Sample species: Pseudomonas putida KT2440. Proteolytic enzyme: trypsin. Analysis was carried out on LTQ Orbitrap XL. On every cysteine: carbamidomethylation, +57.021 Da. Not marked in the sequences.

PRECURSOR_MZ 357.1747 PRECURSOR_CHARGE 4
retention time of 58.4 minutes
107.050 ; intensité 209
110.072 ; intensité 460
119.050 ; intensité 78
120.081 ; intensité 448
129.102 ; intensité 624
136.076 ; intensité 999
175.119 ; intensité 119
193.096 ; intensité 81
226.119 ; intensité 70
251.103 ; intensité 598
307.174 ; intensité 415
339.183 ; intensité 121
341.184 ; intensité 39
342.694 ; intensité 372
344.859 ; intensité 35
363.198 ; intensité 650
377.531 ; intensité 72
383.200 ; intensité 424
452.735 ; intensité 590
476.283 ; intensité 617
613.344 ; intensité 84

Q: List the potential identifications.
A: DYDKGYAHISTR 99%

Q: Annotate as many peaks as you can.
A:
175.119: y1
363.198: y3
476.283: y4
613.344: y5
307.174: y5(2+)
342.694: y6(2+)
452.735: y8(2+)
344.859: y9(3+)
383.200: y10(3+)
251.103: a2
110.072: immonium H
136.076: immonium Y